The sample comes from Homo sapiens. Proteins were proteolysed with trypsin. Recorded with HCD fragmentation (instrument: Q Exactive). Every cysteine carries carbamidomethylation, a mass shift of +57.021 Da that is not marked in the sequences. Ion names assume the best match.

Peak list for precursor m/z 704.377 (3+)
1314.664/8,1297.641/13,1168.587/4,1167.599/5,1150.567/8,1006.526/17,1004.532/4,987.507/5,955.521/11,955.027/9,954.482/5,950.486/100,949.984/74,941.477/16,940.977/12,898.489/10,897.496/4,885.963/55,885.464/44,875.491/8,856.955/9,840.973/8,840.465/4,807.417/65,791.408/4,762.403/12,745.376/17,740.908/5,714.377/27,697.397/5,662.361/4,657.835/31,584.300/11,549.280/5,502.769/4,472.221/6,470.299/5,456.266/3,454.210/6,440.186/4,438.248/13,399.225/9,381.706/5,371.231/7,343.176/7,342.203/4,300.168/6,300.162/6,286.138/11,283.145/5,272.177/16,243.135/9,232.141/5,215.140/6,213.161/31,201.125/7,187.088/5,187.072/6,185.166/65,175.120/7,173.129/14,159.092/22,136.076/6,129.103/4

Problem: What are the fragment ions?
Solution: {"immonium Y": 136.076, "immonium W": 159.092, "y1": 175.120, "a2": 185.166, "int(EG)": 187.072, "b2": 213.161, "int(LE-CO)": 215.140, "y2": 232.141, "int(LE)": 243.135, "b3": 342.203, "int(GVW)": 343.176, "a4": 371.231, "y6²⁺": 381.706, "b4": 399.225, "y7²⁺": 438.248, "int(FYE)": 440.186, "int(GVWI)": 456.266, "int(EGVW)": 472.221, "y8²⁺": 502.769, "y9²⁺": 584.300, "y10²⁺": 657.835, "y11²⁺": 714.377, "y6-NH3": 745.376, "y6": 762.403, "y12²⁺": 807.417, "y13²⁺": 856.955, "y7": 875.491, "y14²⁺": 885.464, "y14²⁺+i": 885.963, "y15-H2O²⁺": 940.977, "y15-NH3²⁺": 941.477, "y15²⁺": 949.984, "y15²⁺+i": 950.486, "y8-NH3": 987.507, "y8": 1004.532, "y16²⁺": 1006.526, "y9-NH3": 1150.567, "y9": 1167.599, "y10-NH3": 1297.641, "y10": 1314.664}

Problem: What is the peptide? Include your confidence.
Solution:
  VLEGVWIFYELPNYRGR (99%)

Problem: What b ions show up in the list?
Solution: b2, b3 and b4.

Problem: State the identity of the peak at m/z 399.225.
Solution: It is b4 at m/z 399.225: the first 4 residues (VLEG), charge 1+.

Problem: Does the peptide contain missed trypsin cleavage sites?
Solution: Cleavage was missed after R15, for a total of 1.

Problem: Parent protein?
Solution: Gamma-crystallin S (CRYGS, P22914), residues 132 to 148.